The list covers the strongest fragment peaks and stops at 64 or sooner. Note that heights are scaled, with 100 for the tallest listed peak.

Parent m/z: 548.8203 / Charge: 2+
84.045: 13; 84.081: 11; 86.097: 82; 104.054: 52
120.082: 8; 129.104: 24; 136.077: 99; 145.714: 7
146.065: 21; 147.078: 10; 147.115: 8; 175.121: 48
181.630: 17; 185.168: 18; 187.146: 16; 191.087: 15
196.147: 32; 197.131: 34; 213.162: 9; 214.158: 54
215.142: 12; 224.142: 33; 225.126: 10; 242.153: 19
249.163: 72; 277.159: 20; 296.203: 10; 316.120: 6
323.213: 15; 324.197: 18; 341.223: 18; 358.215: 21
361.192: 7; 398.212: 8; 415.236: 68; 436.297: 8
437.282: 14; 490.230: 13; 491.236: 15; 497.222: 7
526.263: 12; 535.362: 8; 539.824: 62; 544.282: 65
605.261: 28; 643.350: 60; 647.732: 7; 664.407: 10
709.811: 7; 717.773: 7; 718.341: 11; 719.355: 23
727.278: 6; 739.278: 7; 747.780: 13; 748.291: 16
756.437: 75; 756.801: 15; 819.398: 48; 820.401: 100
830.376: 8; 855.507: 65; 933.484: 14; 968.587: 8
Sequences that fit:
  QLVLVEGPNK: confident, 99%
Modifications: none
Molecular formula: C49H85N13O15
Theoretical neutral mass: 1095.6288 Da
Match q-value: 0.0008
Measured neutral mass: 1095.626 Da
Peptide ends: one end was not made by the enzyme
Order not fixed by the main ion series: P8-N9
Fragment ions: 147.115 [y1+], 358.215 [y3+], 415.236 [y4+], 544.282 [y5+], 643.350 [y6+], 756.437 [y7+], 855.507 [y8+], 968.587 [y9+], 242.153 [b2+], 341.223 [b3+], 129.104 [y1-H2O+], 398.212 [y4-NH3+], 224.142 [b2-H2O+], 225.126 [b2-NH3+], 323.213 [b3-H2O+], 324.197 [b3-NH3+], 436.297 [b4-H2O+], 437.282 [b4-NH3+], 664.407 [b6-H2O+], 214.158 [a2+], 539.824 [precursor-H2O++], 185.168 [internal LV-CO], 213.162 [internal LV], 84.045 [imm E-H2O], 84.081 [imm K-NH3], 86.097 [imm L/I]

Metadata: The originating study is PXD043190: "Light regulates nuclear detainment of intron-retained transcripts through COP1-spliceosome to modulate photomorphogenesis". Sample: Arabidopsis thaliana. Recorded for this sample: genotype: DCS2 overexpression (YFP tag); treatment: immunoprecipitation bait DCS2 (YFP tag). Digest: trypsin. Spectra were acquired by HCD fragmentation; the instrument was Orbitrap Fusion.